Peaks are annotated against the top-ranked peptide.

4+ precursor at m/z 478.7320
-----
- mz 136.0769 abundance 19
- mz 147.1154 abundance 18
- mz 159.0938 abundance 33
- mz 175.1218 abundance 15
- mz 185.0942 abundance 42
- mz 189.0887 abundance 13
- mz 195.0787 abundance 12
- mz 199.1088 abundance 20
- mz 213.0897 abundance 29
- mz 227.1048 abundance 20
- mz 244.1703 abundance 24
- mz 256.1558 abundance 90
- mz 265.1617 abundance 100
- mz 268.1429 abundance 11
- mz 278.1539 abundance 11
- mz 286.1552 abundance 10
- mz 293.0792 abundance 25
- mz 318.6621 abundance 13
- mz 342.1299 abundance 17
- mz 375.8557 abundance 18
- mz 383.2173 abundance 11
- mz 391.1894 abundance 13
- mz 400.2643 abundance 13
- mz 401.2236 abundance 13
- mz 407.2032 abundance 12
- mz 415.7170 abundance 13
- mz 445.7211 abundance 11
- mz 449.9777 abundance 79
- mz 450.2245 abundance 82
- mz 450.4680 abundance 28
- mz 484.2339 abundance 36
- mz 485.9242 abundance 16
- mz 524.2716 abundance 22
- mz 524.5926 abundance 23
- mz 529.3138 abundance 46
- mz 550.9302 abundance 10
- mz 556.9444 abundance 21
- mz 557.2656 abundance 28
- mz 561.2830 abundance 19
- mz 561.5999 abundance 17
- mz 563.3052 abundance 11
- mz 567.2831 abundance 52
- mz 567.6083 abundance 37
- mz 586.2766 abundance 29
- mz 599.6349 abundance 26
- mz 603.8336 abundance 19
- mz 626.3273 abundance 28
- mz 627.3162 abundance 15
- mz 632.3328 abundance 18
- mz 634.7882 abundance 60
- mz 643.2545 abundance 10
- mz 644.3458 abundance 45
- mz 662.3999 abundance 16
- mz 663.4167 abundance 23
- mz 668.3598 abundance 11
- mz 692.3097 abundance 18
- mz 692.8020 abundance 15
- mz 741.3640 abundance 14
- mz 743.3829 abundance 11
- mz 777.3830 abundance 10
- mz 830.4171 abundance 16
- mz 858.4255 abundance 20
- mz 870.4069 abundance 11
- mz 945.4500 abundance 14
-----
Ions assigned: 147.1154 y(1)+ | 159.0938 imm W | 185.0942 a(2)+ | 195.0787 b(2)-H2O+ | 199.1088 int(PE-CO) | 213.0897 b(2)+ | 227.1048 int(PE) | 244.1703 y(2)+ | 256.1558 y(4)-H2O++ | 265.1617 y(4)++ | 268.1429 int(ER-H2O) | 286.1552 int(ER) | 342.1299 b(3)+ | 391.1894 y(9)+++ | 400.2643 y(3)+ | 407.2032 y(6)-NH3++ | 415.7170 y(6)++ | 449.9777 y(14)++++ | 450.2245 y(14)++++ M+1 | 484.2339 b(8)++ | 485.9242 y(11)+++ | 524.2716 y(12)+++ | 529.3138 y(4)+ | 567.2831 y(13)+++ | 586.2766 y(9)++ | 599.6349 y(14)+++ | 626.3273 y(5)-H2O+ | 627.3162 y(5)-NH3+ | 634.7882 b(10)++ | 644.3458 y(5)+ | 692.3097 b(11)++ | 741.3640 b(6)+ | 777.3830 y(12)-NH3++ | 830.4171 y(6)+ | 945.4500 y(7)+
Call: DPEDRKPEDWDERPK (prob. 99%)
Mods: none
Source protein: Calnexin (CANX, P27824)
Taxon: Homo sapiens
Residues whose order the peaks leave open: R5-K6, P7-E8

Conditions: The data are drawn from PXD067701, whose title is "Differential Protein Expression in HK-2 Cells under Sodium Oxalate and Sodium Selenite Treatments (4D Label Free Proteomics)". Organism of origin: Homo sapiens. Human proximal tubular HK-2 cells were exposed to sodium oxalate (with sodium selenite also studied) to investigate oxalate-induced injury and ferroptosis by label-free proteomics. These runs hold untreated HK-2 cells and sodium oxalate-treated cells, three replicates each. Sample conditions: strain: HK-2; material: cells. Digestion protease: trypsin. The fragmentation method was HCD, and the measurements were made on Q Exactive.